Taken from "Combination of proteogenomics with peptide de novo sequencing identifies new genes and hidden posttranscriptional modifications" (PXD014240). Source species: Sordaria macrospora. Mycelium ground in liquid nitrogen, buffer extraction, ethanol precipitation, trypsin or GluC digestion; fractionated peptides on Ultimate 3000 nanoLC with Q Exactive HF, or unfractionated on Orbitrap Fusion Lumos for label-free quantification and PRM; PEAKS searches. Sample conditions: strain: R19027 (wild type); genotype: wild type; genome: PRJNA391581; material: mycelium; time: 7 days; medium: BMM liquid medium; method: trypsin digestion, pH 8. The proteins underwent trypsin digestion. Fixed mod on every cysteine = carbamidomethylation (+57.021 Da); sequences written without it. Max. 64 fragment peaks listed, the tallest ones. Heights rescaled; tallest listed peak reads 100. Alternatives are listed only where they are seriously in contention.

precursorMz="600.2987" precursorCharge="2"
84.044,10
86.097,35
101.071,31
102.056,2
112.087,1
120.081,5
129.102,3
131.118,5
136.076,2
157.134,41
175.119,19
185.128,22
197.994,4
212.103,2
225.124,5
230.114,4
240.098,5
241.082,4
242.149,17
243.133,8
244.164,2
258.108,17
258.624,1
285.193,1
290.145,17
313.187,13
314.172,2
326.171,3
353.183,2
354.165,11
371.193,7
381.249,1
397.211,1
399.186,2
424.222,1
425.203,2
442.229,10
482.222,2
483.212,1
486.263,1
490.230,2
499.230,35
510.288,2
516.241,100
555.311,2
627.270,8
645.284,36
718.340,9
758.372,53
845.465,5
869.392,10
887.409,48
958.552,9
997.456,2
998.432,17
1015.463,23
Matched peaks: y1 +R at 175.119, y2 +D at 290.145, y4 +PE at 516.241, y5 +E at 645.284, y6 +L at 758.372, y7 +E at 887.409, y8 +Q at 1015.463, b2 +AL at 185.128, b3 +Q at 313.187, b4 +E at 442.229, b5 +L at 555.311, y5-H2O at 627.270, y7-H2O at 869.392, y8-H2O at 997.456, y8-H2O++ at 499.230, b4-H2O at 424.222, b4-NH3 at 425.203, a2 at 157.134, a3 at 285.193, internal-EL-H2O at 225.124, internal-QE-CO at 230.114, internal-QE-H2O at 240.098, internal-LQ at 242.149, internal-EL at 243.133, internal-QE at 258.108, internal-LQE-H2O at 353.183, internal-LQE at 371.193, imm(E-H2O) at 84.044, imm(L/I) at 86.097, imm(Q) at 101.071, imm(E) at 102.056, imm(R-NH3) at 112.087
First choice: ALQELEPEDR
Posterior probability: 0.99
Modifications: none; Formula: C50H82N14O20; Mass error: -0.1 ppm; Matched intensity: 86%; Backbone bonds with an ion: 7 of 9; Protein's organism: Sordaria macrospora; Residues whose order the peaks leave open: A1-L2, P7-E8